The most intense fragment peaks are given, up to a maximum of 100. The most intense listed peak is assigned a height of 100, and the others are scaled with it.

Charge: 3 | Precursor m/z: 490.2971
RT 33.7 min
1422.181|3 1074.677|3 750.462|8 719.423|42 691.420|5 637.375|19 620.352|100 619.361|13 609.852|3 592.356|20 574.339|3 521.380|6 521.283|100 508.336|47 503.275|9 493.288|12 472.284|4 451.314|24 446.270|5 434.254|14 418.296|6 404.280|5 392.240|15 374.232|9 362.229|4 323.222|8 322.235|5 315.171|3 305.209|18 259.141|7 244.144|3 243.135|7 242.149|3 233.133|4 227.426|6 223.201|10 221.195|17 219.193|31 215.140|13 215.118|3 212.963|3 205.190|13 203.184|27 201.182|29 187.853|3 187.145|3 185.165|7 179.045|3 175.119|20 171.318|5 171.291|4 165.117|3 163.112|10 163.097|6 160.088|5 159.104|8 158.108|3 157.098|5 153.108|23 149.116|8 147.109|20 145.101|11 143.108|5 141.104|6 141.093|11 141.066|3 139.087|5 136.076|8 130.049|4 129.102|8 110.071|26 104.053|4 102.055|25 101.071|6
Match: [iTRAQ8plex]-SEVVLEGK[iTRAQ8plex], confident
Chemical formula: C51[13C]14H113N15[15N]2O20; Calculated monoisotopic mass: 1467.8758 Da; Error: -4.3 ppm; Intensity explained: 48%; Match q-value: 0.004; Order not shown by the fragments: none
Interpreted peaks: 102.055 immonium E, 305.209 tag ion, 392.240 b1, 451.314 y1, 493.288 a2, 503.275 b2-H2O, 508.336 y2, 521.283 b2, 592.356 a3, 619.361 y3-H2O, 620.352 b3, 637.375 y3, 691.420 a4, 719.423 b4, 750.462 y4

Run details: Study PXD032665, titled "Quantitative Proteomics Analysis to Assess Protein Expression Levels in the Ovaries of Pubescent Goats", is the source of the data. The analysed material came from Capra hircus. enzyme=trypsin. Measured on Q Exactive HF.